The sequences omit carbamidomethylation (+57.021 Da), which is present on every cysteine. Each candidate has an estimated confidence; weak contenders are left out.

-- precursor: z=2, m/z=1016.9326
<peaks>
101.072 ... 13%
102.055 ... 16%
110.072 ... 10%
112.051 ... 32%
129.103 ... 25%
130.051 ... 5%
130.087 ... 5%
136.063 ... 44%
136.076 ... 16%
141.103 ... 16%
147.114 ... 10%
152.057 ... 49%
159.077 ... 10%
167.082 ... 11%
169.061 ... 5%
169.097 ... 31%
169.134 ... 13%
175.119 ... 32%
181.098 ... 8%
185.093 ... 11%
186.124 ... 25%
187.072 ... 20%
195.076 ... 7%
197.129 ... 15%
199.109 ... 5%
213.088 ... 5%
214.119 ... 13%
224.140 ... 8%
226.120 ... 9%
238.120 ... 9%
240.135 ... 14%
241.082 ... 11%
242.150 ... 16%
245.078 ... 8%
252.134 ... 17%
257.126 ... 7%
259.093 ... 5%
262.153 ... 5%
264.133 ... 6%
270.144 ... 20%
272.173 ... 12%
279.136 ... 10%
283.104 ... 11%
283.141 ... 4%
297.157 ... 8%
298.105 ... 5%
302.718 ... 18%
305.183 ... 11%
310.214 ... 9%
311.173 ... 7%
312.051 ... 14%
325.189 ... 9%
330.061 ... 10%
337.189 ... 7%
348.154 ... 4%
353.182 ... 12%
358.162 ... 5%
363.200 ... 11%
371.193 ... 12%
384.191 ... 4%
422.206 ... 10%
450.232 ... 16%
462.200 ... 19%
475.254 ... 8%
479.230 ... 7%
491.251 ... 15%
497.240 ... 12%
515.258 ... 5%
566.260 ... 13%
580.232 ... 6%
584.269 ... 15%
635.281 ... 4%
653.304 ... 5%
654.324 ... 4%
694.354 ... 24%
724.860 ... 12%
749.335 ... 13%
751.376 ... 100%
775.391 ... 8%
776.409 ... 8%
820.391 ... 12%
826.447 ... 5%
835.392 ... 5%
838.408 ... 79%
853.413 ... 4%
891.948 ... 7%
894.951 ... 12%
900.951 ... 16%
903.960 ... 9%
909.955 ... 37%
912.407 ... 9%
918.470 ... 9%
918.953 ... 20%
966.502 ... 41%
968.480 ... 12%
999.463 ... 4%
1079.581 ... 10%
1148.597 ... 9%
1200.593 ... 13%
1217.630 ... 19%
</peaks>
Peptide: SSLTSGSS[Phospho]S[Phospho]IKSPGFSTSR
Probability: 15%
Could also be: SSLT[Phospho]SGSSS[Phospho]IKSPGFSTSR (10%); S[Phospho]SLTSGSSS[Phospho]IKSPGFSTSR (10%); SS[Phospho]LTSGSSS[Phospho]IKSPGFSTSR (10%); another sequence or form (55%)
Neutral mass: 2031.851 Da
Peak labels for the leading candidate: 175.119 -> y1; 262.153 -> y2; 363.200 -> y3; 450.232 -> y4; 654.324 -> y6; 751.376 -> y7; 838.408 -> y8; 966.502 -> y9; 1079.581 -> y10; 820.391 -> y8-H2O; 270.144 -> b3-H2O; 371.193 -> b4-H2O

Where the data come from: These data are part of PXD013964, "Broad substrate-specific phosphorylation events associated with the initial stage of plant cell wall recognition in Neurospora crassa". Sample source (organism): Neurospora crassa. Sample conditions: strain: FGSC 2489; genotype: wild type; medium: Vogel's salts, pre-grown on 2% sucrose; treatment: D-xylose; dose: 2 mM; time: 2 minute; extract: IMAC phosphopeptide enrichment. Acquired on Q Exactive.